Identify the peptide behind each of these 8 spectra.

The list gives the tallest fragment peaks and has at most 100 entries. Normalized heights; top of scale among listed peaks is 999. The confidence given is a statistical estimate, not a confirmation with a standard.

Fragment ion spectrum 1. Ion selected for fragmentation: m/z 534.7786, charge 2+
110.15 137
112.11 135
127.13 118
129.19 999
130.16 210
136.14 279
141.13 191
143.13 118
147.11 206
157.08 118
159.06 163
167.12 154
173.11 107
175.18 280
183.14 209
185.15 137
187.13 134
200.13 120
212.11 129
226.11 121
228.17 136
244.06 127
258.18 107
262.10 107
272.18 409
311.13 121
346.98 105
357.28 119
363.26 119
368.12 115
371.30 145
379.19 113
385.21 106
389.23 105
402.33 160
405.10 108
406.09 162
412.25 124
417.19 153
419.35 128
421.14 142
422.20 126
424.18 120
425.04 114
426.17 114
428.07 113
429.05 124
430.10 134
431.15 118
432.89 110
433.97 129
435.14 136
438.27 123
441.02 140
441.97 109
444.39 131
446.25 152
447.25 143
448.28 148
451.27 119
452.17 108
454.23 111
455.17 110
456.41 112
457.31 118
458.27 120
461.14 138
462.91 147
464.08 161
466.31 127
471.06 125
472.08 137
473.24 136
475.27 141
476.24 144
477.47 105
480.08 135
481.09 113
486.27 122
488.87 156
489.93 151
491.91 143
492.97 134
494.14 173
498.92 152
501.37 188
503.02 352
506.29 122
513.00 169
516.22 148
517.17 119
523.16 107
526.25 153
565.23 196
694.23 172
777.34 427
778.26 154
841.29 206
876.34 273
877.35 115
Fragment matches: 175.18 (y1 +R), 402.33 (y3 +IN), 565.23 (y4 +Y), 694.23 (y5 +E), 841.29 (y6 +M(ox)), 228.17 (b2 +KV), 157.08 (y1-H2O), 876.34 (b7-H2O), 200.13 (a2), 136.14 (imm(Y))
Peptide candidates: {"KVM(ox)EYINR": "99%"}

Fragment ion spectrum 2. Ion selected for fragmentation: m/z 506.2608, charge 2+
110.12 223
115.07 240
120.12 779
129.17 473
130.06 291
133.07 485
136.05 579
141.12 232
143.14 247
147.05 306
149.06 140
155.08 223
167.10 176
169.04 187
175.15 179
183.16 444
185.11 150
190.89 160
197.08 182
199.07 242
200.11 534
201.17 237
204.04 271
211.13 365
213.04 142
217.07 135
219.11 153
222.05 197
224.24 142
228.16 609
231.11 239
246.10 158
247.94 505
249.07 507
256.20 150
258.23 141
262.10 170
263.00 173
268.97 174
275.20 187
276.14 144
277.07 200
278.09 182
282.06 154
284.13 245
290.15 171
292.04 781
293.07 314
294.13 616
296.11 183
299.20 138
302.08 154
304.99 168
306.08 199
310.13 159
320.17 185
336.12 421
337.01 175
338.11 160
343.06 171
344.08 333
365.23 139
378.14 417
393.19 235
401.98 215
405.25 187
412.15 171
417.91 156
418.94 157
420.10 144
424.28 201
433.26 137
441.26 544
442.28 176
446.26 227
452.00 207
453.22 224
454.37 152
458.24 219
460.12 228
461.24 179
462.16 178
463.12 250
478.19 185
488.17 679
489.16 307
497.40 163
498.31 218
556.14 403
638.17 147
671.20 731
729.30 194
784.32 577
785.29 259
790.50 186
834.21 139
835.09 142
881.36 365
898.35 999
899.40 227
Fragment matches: 147.05 (y1 +K), 294.13 (y2 +F), 441.26 (y3 +F), 556.14 (y4 +D), 671.20 (y5 +N(deam)), 336.12 (y5(2+)), 784.32 (y6 +I), 898.35 (y7 +N), 228.16 (b2 +IN), 277.07 (y2-NH3), 200.11 (a2), 497.40 (precursor-H2O(2+)), 120.12 (imm(F)), 442.28 (y3 M+1), 785.29 (y6 M+1), 899.40 (y7 M+1)
Peptide candidates: {"ININ(deam)DFFK": "99%"}

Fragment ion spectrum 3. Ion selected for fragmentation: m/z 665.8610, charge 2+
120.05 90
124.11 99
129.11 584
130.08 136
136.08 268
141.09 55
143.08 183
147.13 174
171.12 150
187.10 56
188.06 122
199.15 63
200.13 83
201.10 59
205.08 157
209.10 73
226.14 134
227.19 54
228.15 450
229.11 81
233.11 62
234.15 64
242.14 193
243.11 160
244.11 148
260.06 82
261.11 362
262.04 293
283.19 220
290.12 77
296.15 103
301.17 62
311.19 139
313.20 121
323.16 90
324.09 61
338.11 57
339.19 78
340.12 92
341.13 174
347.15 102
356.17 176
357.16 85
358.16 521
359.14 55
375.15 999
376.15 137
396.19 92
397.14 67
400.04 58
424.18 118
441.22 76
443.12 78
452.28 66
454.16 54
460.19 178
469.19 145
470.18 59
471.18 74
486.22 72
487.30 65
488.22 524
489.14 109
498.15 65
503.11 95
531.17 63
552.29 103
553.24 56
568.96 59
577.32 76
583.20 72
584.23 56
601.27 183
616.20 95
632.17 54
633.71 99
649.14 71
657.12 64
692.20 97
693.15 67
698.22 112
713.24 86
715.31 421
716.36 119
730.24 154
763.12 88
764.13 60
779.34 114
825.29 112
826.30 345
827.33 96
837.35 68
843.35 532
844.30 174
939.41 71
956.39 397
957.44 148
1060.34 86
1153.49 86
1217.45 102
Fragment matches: 147.13 (y1 +K), 261.11 (y2 +N), 601.27 (y5 +IIN), 715.31 (y6 +N), 552.29 (y9(2+) +M(ox)IQ), 1217.45 (y11 +GG), 171.12 (b2 +LG), 228.15 (b3 +G), 616.20 (b6 +M(ox)IQ), 730.24 (b7 +N), 129.11 (y1-H2O), 583.20 (y5-H2O), 713.24 (b7-NH3), 825.29 (b8-H2O), 143.08 (a2), 200.13 (a3), 347.15 (a4), 460.19 (a5), 358.16 (y6(2+) or y3-NH3), 375.15 (y3 or b4), 488.22 (y4 or b5), 843.35 (y7 or b8), 956.39 (y8 or b9), 716.36 (y6 M+1)
Peptide candidates: {"LGGM(ox)IQNIINNK": "99%"}

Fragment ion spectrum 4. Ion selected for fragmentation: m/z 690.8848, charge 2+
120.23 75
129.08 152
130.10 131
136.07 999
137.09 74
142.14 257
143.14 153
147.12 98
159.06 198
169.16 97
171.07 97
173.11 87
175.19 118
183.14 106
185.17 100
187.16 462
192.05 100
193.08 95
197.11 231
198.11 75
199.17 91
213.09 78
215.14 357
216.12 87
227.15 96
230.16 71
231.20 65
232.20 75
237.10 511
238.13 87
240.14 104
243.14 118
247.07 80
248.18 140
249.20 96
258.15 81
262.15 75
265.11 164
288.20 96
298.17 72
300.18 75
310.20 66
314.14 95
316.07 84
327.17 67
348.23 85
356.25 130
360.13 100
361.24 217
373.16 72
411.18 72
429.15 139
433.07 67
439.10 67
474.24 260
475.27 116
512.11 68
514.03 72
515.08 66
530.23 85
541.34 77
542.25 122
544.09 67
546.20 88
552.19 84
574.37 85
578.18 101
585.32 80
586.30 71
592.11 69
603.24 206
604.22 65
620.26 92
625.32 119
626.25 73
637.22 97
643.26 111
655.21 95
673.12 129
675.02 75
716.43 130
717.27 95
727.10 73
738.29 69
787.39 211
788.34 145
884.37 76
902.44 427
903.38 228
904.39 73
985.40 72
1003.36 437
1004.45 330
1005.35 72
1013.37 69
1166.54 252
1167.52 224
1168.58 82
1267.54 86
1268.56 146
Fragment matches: 147.12 (y1 +K), 248.18 (y2 +T), 361.24 (y3 +L), 474.24 (y4 +L), 603.24 (y5 +E), 716.43 (y6 +I), 787.39 (y7 +A), 902.44 (y8 +N(deam)), 1003.36 (y9 +T), 1166.54 (y10 +Y), 1267.54 (y11 +T), 215.14 (b2 +IT), 129.08 (y1-H2O), 230.16 (y2-H2O), 585.32 (y5-H2O), 884.37 (y8-H2O), 985.40 (y9-H2O), 197.11 (b2-H2O), 360.13 (b3-H2O), 187.16 (a2), 136.07 (imm(Y)), 604.22 (y5 M+1), 903.38 (y8 M+1), 1004.45 (y9 M+1), 1167.52 (y10 M+1)
Peptide candidates: {"ITYTN(deam)AIELLTK": "99%"}

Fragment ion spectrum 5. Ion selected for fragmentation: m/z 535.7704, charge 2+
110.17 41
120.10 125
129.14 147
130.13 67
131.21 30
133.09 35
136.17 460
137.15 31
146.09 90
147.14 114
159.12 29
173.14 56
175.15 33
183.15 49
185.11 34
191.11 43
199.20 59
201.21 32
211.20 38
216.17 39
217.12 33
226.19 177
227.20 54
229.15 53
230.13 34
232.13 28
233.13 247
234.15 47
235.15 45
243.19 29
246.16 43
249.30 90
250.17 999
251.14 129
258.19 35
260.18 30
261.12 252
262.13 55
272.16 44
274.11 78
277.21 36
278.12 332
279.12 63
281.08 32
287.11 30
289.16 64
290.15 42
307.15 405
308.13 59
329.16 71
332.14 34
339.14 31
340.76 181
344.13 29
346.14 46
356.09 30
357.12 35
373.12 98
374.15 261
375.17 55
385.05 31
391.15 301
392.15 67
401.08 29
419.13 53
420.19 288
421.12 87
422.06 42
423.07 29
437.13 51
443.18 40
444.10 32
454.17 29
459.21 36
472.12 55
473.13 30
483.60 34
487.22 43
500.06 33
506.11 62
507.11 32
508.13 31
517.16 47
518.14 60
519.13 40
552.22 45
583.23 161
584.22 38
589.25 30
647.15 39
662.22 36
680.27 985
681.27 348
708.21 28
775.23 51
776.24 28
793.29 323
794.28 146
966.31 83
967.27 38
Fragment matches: 147.14 (y1 +K), 307.15 (y2 +C(cam)), 420.19 (y3 +L), 583.23 (y4 +Y), 680.27 (y5 +P), 340.76 (y5(2+)), 793.29 (y6 +L), 278.12 (b2 +NY), 391.15 (b3 +L), 129.14 (y1-H2O), 261.12 (b2-NH3), 373.12 (b3-H2O), 374.15 (b3-NH3), 250.17 (a2), 136.17 (imm(Y)), 375.17 (b3-NH3 M+1), 392.15 (b3 M+1), 421.12 (y3 M+1), 584.22 (y4 M+1), 681.27 (y5 M+1), 794.28 (y6 M+1)
Peptide candidates: {"NYLPYLC(cam)K": "99%"}

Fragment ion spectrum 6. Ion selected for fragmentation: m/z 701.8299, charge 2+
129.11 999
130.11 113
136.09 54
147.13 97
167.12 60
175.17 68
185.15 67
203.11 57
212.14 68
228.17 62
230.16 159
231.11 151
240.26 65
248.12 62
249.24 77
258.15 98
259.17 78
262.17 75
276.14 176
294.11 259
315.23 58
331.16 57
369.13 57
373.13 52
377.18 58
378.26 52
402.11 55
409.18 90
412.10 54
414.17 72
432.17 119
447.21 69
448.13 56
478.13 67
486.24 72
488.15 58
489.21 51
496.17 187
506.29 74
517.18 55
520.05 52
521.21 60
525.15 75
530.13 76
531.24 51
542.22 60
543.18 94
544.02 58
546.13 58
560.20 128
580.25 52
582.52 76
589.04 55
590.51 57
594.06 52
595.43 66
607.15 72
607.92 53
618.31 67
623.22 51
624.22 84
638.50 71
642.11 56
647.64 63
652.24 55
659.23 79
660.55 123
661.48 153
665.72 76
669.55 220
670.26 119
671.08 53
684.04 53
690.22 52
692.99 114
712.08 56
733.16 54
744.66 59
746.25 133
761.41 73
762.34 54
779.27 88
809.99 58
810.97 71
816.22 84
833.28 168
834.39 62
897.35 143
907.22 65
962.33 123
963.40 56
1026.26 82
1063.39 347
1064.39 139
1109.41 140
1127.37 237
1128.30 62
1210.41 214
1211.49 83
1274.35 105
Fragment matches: 147.13 (y1 +K), 294.11 (y2 +M(ox)), 409.18 (y3 +D), 496.17 (y4 +S), 624.22 (y5 +Q), 897.35 (y8 +SSV), 1026.26 (y9 +E), 1127.37 (y10 +T), 276.14 (b2 +KF), 377.18 (b3 +T), 506.29 (b4 +E), 779.27 (b7 +SSV), 129.11 (y1-H2O), 607.15 (y5-NH3), 258.15 (b2-H2O), 488.15 (b4-H2O), 761.41 (b7-H2O), 248.12 (a2), 652.24 (a6), 1109.41 (b10 or y10-H2O), 692.99 (precursor-H2O(2+)), 1128.30 (y10 M+1)
Peptide candidates: {"KFTESSVQSDM(ox)K": "99%"}

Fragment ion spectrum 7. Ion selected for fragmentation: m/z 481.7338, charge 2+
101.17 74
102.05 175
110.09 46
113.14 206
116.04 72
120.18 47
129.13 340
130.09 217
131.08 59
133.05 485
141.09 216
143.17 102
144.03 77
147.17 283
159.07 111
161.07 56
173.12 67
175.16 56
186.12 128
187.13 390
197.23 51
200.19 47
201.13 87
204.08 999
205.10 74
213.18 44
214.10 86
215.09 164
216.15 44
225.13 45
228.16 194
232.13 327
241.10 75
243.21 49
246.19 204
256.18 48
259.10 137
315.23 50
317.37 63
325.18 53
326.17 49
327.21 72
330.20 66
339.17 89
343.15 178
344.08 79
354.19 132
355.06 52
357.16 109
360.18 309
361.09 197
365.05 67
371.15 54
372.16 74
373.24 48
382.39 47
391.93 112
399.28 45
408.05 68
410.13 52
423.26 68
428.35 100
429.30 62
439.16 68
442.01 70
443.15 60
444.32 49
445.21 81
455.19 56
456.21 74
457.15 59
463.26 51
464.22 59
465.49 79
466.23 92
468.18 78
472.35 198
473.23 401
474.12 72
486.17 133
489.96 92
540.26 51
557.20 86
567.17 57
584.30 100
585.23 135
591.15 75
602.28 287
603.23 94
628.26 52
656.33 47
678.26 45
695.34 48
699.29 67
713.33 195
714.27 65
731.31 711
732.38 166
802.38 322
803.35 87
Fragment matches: 147.17 (y1 +K), 246.19 (y2 +V), 360.18 (y3 +N), 473.23 (y4 +L), 602.28 (y5 +E), 731.31 (y6 +E), 802.38 (y7 +A), 232.13 (b2 +C(cam)A), 361.09 (b3 +E), 129.13 (y1-H2O), 228.16 (y2-H2O), 456.21 (y4-NH3), 584.30 (y5-H2O), 713.33 (y6-H2O), 214.10 (b2-H2O), 585.23 (b5-H2O), 699.29 (b6-H2O), 133.05 (a1), 204.08 (a2), 343.15 (y3-NH3 or b3-H2O), 474.12 (y4 M+1), 732.38 (y6 M+1), 803.35 (y7 M+1)
Peptide candidates: {"C(cam)AEELNVK": "99%"}

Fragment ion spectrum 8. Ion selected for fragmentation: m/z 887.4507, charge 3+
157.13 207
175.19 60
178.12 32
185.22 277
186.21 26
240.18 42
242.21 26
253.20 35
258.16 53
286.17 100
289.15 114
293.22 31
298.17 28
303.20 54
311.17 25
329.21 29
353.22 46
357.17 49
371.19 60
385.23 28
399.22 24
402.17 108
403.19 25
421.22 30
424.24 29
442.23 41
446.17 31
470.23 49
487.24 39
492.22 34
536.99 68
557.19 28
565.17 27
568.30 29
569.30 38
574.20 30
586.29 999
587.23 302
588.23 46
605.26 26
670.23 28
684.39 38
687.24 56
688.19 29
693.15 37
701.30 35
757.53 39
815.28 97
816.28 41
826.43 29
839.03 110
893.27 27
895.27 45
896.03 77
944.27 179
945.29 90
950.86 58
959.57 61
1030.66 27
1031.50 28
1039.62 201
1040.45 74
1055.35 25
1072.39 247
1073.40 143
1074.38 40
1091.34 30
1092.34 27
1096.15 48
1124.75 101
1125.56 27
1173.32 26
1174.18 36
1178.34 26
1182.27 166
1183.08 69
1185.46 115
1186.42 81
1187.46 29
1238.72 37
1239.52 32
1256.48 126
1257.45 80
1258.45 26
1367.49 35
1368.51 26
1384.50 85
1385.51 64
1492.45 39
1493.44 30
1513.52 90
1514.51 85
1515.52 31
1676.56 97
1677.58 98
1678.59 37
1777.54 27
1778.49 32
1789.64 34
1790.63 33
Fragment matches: 303.20 (y2 +QR), 402.17 (y3 +V), 586.29 (y5 +PS), 701.30 (y6 +D), 815.28 (y7 +N), 944.27 (y8 +E), 1072.39 (y9 +K), 1185.46 (y10 +I), 1256.48 (y11 +A), 1384.50 (y12 +Q), 1513.52 (y13 +E), 757.53 (y13(2+)), 1676.56 (y14 +Y), 839.03 (y14(2+)), 1789.64 (y15 +L), 895.27 (y15(2+)), 959.57 (y16(2+) +Q), 1039.62 (y17(2+) +C(cam)), 1096.15 (y18(2+) +I), 1124.75 (y19(2+) +G), 1182.27 (y20(2+) +N(deam)), 185.22 (b2 +LA), 298.17 (b3 +L), 470.23 (b5 +N(deam)G), 1055.35 (y9-NH3), 565.17 (b6-H2O), 157.13 (a2 or y1-H2O), 403.19 (y3 M+1), 587.23 (y5 M+1), 816.28 (y7 M+1), 945.29 (y8 M+1), 1073.40 (y9 M+1), 1186.42 (y10 M+1), 1257.45 (y11 M+1), 1385.51 (y12 M+1), 1514.51 (y13 M+1), 1677.58 (y14 M+1), 1790.63 (y15 M+1)
Peptide candidates: {"LALN(deam)GIC(cam)QLYEQAIKENDPSVQR": "99%"}

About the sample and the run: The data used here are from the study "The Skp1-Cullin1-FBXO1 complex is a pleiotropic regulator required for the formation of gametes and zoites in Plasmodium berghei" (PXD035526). Material from Plasmodium berghei anka was analysed. Expect fragment mass errors of up to 0.5 m/z.